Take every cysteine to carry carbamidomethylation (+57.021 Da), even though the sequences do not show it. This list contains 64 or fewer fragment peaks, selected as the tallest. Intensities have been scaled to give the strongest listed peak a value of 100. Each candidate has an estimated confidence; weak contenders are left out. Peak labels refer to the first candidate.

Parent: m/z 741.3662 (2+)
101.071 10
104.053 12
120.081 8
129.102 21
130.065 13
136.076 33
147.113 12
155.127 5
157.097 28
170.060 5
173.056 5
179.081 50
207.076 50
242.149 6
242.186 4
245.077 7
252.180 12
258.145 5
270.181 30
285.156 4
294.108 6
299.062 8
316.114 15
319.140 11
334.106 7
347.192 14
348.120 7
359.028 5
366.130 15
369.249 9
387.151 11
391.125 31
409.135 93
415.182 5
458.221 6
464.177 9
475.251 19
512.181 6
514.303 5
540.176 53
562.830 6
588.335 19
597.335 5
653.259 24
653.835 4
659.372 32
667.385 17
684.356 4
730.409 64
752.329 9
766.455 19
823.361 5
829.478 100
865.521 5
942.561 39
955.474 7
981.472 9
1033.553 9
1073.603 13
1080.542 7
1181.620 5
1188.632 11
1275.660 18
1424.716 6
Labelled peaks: 147.113 y1+; 347.192 y3+; 475.251 y4+; 588.335 y5+; 659.372 y6+; 730.409 y7+; 829.478 y8+; 942.561 y9+; 1073.603 y10+; 1188.632 y11+; 1275.660 y12+; 207.076 b1+; 294.108 b2+; 409.135 b3+; 540.176 b4+; 653.259 b5+; 752.329 b6+; 823.361 b7+; 129.102 y1-H2O+; 258.145 y2-H2O+; 458.221 y4-NH3+; 391.125 b3-H2O+; 179.081 a1+; 512.181 a4+; 242.149 IQ internal; 334.106 SDM internal; 101.071 immonium Q; 104.053 immonium M; 136.076 immonium Y
Best match: [+43.0058]-YSDMIVAAIQAEK
Match probability: 99%
Could also be: none
Modifications: carbamylation on the N-terminus
Theoretical neutral mass: 1480.7232 Da
Error: -3.6 ppm
Matched intensity: 70%
Cleavages seen: 11 of 12
From protein: Histone H1.0 (H1-0, P07305)
Position in protein: 28-40

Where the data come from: The sample was prepared from Homo sapiens. Experimental condition: material: cells; strain: 143B.TK- and its rho0 derivative (mixed); method: SILAC labelling, Q Exactive; silac mix: rho0 cells versus parental 143B.TK- cells. Proteolytic enzyme: trypsin. For these spectra the fragmentation method was HCD.